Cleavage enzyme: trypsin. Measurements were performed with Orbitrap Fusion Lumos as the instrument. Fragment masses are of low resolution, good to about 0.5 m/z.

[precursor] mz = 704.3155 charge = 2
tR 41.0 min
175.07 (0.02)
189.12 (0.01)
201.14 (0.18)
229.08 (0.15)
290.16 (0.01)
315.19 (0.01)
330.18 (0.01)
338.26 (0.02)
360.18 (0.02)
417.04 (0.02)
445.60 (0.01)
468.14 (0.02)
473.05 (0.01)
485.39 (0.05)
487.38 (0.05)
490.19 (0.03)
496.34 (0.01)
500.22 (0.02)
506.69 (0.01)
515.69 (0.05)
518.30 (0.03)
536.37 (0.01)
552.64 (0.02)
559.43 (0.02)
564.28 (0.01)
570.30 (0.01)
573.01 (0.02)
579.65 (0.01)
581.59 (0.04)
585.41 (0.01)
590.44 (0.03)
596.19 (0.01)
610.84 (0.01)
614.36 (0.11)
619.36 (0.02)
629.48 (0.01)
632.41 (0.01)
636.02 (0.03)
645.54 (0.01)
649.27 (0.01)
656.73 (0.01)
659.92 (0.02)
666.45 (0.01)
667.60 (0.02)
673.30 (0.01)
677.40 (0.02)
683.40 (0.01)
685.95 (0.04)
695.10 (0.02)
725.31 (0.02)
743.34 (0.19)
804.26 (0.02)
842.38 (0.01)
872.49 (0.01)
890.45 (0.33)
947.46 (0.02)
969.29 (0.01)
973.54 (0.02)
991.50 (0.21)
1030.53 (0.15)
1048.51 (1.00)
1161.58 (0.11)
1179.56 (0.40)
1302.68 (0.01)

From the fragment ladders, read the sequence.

The precursor ion at m/z 704.3155 carries charge 2+, so its neutral mass is 1406.616 Da.

y ions read from the C-terminal end; the starting point is water plus a proton (19.018):
y1 175.07: +156.05 = R
y2 338.26: +163.19 = Y
y3 485.39: +147.13 = F
y4 614.36: +128.97 = E
y5 743.34: +128.98 = E
y6 890.45: +147.11 = F
y7 991.50: +101.05 = T
y8 1048.51: +57.01 = G
y9 1179.56: +131.05 = M
From the last y ion to the intact peptide (MH+): 228.06 = a gap that could be D + L/I, or E + V, or M + P, or N + N

The b series goes from the N-terminus, and its starting value is a proton (1.007):
b2 229.08: +228.07 = a gap that could be D + L/I, or E + V, or M + P, or N + N
b3 360.18: +131.10 = M
b5 518.30: +158.12 = a gap that could be A + S, or G + T

Putting the steps together: {228.07}MGTFEEFYR. This is not a full sequence.

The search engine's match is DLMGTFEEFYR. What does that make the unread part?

228.07 Da is DL, whose residues add up to 228.111.
Its calculated mass is 1406.618 Da, and the precursor gives 1406.616.

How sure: 99%
Identified fragments: y8 at 1048.51 | y9 at 1179.56 | y6 at 890.45 | y7 at 991.50 | y5 at 743.34 | a2 at 201.14 | y8-H2O at 1030.53 | b2 at 229.08 | y4 at 614.36 | y9-H2O at 1161.58 | y7-H2O 2+ at 487.38 | y8-H2O 2+ at 515.69 | y3 at 485.39 | y9 2+ at 590.44 | a5 at 490.19 | b5 at 518.30 | b3 at 360.18 | y2 at 338.26 | y1 at 175.07